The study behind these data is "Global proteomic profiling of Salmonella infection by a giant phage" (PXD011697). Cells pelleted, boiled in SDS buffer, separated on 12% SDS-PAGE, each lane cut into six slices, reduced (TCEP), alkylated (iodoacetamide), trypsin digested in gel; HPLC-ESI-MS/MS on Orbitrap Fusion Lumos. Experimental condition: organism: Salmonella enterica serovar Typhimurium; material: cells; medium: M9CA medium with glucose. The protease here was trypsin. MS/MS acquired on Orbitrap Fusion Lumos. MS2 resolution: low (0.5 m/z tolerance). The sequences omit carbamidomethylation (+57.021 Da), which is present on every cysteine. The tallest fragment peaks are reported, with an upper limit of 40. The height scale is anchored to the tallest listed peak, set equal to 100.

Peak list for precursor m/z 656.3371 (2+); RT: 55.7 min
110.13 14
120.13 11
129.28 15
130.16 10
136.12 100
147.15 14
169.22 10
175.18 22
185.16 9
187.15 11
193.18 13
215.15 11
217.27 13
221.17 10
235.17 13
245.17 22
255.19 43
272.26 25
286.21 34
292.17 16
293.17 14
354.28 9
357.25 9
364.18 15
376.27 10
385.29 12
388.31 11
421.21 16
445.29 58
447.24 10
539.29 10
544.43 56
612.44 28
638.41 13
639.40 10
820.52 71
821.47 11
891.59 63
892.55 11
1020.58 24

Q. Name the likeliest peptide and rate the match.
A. AGYEAYLVGGGVR [0.99]

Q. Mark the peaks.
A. 136.12 = imm. Y; 175.18 = y1; 292.17 = b3; 388.31 = y4; 421.21 = b4; 445.29 = y5; 544.43 = y6; 820.52 = y8; 821.47 = y8 13C; 891.59 = y9; 892.55 = y9 13C; 1020.58 = y10

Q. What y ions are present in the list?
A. y1, y4, y5, y6, y8, y9 and y10.

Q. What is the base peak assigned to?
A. The ion observed at m/z 136.12 is imm. Y. It represents the immonium ion of tyrosine.

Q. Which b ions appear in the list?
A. b3 and b4.